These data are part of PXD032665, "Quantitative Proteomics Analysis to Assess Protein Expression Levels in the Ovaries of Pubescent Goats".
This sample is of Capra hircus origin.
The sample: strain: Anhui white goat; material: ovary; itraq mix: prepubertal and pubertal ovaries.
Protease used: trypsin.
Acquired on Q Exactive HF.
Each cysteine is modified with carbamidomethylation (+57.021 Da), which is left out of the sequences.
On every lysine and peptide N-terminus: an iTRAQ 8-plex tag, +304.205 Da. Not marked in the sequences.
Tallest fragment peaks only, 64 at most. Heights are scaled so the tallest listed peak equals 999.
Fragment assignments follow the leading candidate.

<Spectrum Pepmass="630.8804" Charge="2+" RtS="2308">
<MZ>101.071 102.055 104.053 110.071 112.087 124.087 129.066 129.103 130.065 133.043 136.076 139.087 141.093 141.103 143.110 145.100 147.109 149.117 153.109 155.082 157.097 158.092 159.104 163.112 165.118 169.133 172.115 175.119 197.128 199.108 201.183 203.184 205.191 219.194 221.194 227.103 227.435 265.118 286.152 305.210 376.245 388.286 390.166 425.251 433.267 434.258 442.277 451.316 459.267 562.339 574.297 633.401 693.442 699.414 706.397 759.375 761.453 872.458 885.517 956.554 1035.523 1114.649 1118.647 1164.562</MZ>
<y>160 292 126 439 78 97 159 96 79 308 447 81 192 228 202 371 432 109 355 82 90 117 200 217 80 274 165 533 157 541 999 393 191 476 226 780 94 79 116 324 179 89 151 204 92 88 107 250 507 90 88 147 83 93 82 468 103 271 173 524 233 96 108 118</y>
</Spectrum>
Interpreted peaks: 112.087 -> imm R-NH3, 158.092 -> y1-NH3, 175.119 -> y1, 305.210 -> tag ion, 376.245 -> b1, 425.251 -> y4-NH3, 434.258 -> y9-H2O 2+, 442.277 -> y4, 562.339 -> b3, 699.414 -> y7, 706.397 -> b5, 885.517 -> y9
Assignment: ASVGSLPGLR
Confidence: 90%
Modified residues: only the fixed ones | Elemental formula: C48[13C]7H97N16[15N]O16 | Calculated monoisotopic mass: 1259.7504 Da | Precursor error: -3.3 ppm | Measured neutral mass: 1259.746 Da | Stretches of unproven order: S2-V3, G4-S5, P7-L9